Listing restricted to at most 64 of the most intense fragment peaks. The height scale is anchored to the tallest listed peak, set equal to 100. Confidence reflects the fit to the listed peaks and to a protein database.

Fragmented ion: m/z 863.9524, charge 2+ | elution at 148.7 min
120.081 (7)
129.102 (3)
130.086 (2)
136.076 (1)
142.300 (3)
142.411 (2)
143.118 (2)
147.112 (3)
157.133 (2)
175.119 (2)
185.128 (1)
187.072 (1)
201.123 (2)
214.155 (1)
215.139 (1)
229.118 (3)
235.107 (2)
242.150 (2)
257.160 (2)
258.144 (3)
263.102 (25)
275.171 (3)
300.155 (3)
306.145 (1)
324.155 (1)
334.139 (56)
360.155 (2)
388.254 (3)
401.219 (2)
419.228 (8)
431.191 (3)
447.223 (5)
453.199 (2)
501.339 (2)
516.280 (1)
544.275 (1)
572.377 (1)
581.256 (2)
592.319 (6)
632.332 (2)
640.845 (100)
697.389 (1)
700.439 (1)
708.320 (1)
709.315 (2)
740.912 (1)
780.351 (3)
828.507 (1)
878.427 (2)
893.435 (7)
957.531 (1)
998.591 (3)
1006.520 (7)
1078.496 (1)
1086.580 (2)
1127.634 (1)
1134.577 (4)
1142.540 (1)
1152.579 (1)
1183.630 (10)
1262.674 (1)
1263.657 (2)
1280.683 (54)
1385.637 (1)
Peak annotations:
y1 +K: 147.112
y2 +Q: 275.171
y3 +L: 388.254
y4 +L: 501.339
y5 +A: 572.377
y6 +Q: 700.439
y8 +EQ: 957.531
y9 +E: 1086.580
y10 +P: 1183.630
y10++: 592.319
y11 +P: 1280.683
y11++: 640.845
y12++ +L: 697.389
b2 +FD: 263.102
b3 +A: 334.139
b4 +L: 447.223
b5 +P: 544.275
y1-H2O: 129.102
y1-NH3: 130.086
y2-H2O: 257.160
y2-NH3: 258.144
y11-H2O: 1262.674
y11-NH3: 1263.657
y11-NH3++: 632.332
a2: 235.107
a3: 306.145
a4: 419.228
a5: 516.280
int AL-CO: 157.133
int AL: 185.128
int DA: 187.072
int LQ-CO: 214.155
int LQ: 242.150
int DAL: 300.155
int PPE: 324.155
int PPEE: 453.199
int PPEEQ: 581.256
int PPEEQQ: 709.315
imm. F: 120.081
Assignment: FDALPPEEQQALLQK, probability 99%
Mods: none
Calculated monoisotopic mass: 1725.8938 Da
Cleavages seen: 12 of 14

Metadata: Sample conditions: organism: Synechococcus; treatment: cyanophage infection. Digestion of the proteins employed trypsin. The instrument in this experiment was Q Exactive; ions were fragmented by HCD.